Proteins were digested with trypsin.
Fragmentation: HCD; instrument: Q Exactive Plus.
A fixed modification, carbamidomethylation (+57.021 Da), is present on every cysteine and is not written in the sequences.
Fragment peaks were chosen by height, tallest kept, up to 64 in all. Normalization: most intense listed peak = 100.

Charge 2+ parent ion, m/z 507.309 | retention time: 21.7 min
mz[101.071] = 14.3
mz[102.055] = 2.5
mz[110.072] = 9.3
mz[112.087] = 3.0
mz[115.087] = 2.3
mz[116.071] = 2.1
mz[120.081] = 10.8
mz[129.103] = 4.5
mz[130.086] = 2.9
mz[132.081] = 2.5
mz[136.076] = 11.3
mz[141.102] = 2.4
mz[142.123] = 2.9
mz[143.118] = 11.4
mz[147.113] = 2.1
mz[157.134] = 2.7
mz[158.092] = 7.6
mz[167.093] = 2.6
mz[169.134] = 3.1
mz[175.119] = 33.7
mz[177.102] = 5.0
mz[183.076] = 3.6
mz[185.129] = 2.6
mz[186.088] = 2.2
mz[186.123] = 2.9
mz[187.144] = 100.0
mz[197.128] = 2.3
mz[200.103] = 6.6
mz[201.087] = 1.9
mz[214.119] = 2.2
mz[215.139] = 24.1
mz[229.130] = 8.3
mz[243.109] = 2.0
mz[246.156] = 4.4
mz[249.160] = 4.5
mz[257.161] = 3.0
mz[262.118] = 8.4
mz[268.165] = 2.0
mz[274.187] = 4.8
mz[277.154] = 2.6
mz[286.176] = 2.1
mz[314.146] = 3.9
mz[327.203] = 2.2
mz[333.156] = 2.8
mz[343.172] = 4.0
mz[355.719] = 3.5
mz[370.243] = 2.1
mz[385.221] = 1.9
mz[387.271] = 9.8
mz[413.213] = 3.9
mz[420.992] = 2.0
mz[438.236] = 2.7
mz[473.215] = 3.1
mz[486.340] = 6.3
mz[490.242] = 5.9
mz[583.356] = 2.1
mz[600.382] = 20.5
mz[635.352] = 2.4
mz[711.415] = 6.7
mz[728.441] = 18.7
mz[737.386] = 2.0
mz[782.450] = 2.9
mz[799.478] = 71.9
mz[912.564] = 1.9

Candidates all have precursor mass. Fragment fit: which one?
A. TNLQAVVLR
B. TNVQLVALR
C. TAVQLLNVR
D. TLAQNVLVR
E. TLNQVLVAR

Option D, TLAQNVLVR. The b and y ion matches total 4 for A, 2 for B, 3 for C, 10 for D and 5 for E.

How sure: very strong
Labelled peaks: 101.07 = Q immonium, 112.09 = R-NH3 immonium, 157.13 = internal LA-CO, 158.09 = y1-NH3, 175.12 = y1, 185.13 = internal LA, 186.12 = internal NV-CO, 187.14 = a2, 197.13 = b2-H2O, 200.10 = internal AQ, 214.12 = internal NV, 215.14 = b2, 243.11 = internal QN, 257.16 = y2-NH3, 268.17 = b3-H2O, 274.19 = y2, 286.18 = b3, 314.15 = internal AQN, 327.20 = internal NVL, 370.24 = y3-NH3, 387.27 = y3, 413.21 = internal AQNV, 486.34 = y4, 583.36 = y5-NH3, 600.38 = y5, 711.42 = y6-NH3, 728.44 = y6, 782.45 = y7-NH3, 799.48 = y7, 912.56 = y8